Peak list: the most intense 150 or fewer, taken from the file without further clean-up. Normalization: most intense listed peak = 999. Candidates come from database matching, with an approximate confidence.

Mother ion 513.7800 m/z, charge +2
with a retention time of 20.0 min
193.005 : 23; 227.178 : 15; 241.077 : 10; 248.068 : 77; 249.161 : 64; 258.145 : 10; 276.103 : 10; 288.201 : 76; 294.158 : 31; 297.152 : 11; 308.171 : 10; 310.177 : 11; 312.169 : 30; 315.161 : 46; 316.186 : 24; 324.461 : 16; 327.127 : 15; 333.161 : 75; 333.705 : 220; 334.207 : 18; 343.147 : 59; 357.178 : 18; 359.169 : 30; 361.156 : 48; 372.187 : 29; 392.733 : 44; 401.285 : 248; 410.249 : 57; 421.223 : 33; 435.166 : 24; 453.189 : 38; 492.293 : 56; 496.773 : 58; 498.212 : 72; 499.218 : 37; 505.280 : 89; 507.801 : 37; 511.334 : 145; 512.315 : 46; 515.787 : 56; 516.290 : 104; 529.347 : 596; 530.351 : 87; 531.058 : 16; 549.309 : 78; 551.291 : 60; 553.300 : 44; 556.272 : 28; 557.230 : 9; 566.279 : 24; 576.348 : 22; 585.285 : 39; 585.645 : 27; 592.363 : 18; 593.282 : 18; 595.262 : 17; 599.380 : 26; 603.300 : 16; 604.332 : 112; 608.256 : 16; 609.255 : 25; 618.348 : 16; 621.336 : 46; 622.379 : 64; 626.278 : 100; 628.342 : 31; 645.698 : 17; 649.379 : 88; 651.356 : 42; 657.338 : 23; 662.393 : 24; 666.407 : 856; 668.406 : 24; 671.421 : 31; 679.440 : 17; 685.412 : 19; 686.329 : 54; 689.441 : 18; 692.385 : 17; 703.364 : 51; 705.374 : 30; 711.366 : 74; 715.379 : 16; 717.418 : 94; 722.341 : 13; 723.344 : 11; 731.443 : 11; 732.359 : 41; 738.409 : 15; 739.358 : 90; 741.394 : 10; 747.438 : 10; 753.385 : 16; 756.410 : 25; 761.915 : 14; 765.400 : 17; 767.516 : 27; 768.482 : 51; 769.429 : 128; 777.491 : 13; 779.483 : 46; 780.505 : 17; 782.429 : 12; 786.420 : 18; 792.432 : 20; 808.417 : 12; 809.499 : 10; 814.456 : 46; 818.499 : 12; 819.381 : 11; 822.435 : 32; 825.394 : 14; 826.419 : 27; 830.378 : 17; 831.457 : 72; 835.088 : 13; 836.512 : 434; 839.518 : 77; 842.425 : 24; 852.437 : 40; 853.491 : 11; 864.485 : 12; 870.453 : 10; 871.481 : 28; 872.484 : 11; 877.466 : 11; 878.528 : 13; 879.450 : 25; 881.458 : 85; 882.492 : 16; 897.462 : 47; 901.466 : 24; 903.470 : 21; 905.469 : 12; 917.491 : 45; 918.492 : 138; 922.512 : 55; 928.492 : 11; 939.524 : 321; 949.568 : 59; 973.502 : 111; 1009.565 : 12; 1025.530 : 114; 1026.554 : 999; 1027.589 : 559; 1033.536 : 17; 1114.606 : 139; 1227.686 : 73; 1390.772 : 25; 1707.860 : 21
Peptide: SCGLHQLLR
Conf.: 0.99
Also possible: none in contention
Mods: none
Formula: C43H75N15O12S
Calculated monoisotopic mass: 1025.5440 Da
Mass error: +1.4 ppm
Intensity explained: 52%
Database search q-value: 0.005
Observed mass: 1025.545 Da
Order taken from the database: none
Ion assignments: 1026.554 is p, 666.407 is y_5, 529.347 is y_4, 836.512 is y_7, 939.524 is y_8, 401.285 is y_3, 333.705 is y_5^2, 511.334 is y_4-H2O, 626.278 is b_6, 739.358 is b_7, 649.379 is y_5-NH3, 530.351 is y_4+i, 248.068 is b_3, 288.201 is y_2, 333.161 is a_4, 711.366 is a_7, 498.212 is b_5, 343.147 is b_4-H2O, 410.249 is y_7-NH3^2, 492.293 is internal-LHQL, 361.156 is b_4, 779.483 is y_6, 852.437 is b_8, 499.218 is b_5+i, 609.255 is b_6-NH3, 334.207 is y_5^2+i, 608.256 is b_6-H2O, 722.341 is b_7-NH3, 723.344 is b_7-NH3+i, 308.171 is internal-GLH

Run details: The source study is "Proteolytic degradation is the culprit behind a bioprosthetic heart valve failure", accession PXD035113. The sample material stems from Homo sapiens. Protein cleavage by trypsin. Measurements were performed with maXis as the instrument.